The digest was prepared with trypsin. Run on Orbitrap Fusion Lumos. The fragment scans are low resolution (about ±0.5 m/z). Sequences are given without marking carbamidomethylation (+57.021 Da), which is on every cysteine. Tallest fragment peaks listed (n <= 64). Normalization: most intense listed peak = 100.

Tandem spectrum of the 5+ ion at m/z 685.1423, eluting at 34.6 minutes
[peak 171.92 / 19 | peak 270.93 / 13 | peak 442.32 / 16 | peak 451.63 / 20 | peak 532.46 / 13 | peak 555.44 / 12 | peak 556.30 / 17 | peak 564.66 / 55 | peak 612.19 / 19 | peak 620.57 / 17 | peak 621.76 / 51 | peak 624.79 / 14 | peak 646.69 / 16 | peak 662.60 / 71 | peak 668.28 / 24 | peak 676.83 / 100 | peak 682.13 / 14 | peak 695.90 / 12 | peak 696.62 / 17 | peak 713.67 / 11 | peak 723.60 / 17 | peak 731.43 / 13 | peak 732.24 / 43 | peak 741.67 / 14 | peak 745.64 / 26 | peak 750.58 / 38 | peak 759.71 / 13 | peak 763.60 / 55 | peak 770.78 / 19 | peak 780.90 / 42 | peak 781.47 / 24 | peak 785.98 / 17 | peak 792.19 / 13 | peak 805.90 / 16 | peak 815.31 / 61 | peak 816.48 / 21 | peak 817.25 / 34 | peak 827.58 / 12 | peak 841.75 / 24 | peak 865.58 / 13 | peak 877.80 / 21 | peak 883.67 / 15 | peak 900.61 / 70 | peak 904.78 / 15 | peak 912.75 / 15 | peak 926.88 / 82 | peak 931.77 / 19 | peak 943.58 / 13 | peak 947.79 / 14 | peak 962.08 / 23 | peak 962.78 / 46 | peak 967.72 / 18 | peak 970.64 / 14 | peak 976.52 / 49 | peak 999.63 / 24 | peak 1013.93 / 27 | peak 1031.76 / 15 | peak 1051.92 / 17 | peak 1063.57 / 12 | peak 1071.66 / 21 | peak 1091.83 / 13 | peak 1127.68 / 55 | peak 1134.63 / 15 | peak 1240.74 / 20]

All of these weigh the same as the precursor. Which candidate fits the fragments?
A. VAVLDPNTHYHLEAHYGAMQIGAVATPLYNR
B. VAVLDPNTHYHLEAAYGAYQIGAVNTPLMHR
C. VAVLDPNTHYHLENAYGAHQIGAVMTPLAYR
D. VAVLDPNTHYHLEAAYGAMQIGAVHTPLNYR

Pick D, VAVLDPNTHYHLEAAYGAMQIGAVHTPLNYR.

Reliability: high
Interpreted peaks:
564.66 y10++
621.76 y17+++
662.60 y5
745.64 b13++
750.58 y13++
763.60 y6
780.90 b14++
785.98 y14++
900.61 y7
926.88 b17++
931.77 y17++
943.58 y25+++
962.08 b18++
999.63 y8
1031.76 y19++
1051.92 y28+++
1091.83 b20++
1127.68 y10
1240.74 y11